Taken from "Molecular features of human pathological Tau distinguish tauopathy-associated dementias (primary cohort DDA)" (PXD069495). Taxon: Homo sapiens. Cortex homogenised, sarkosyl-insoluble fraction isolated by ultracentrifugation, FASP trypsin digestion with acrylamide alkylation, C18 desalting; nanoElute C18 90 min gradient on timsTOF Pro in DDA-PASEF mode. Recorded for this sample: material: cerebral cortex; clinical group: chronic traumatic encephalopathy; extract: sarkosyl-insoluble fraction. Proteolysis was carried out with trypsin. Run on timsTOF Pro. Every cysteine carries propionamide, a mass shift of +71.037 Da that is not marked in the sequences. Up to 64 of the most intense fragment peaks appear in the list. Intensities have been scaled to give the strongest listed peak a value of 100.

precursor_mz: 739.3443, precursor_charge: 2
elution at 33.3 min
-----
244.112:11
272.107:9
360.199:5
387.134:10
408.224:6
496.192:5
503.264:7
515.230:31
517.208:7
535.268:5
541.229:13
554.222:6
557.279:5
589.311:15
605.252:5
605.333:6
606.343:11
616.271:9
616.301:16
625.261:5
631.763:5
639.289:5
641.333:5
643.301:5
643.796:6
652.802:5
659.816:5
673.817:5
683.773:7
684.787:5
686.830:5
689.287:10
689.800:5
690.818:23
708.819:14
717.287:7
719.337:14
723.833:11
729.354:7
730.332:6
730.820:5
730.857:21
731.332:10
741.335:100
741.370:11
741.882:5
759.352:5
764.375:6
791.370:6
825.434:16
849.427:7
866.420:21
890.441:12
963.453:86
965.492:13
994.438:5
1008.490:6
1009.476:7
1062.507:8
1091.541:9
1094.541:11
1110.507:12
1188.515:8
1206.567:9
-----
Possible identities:
1. PCDKPFSEEQAR (prob. 0.99)
PTMs: only the fixed ones
Chemical formula: C62H96N18O22S
Calculated mass: 1476.6667 Da
Mass error: +4.9 ppm
Bonds covered: 6 of 11
From protein: Calcium/calmodulin-dependent protein kinase kinase 1 (CAMKK1, Q8N5S9)
Termini: one end was not made by the enzyme
Residues the ladder does not order: P5-F6, S7-E8, E9-R12
Labelled peaks: 741.34 b6-H2O, 963.45 y8, 515.23 b4, 690.82 y11(2+), 719.34 y6, 244.11 a2, 387.13 b3, 1091.54 y9, 272.11 b2, 1206.57 y10, 503.26 y4, 730.33 parent-H2O(2+), 759.35 b6, 730.82 parent-NH3(2+)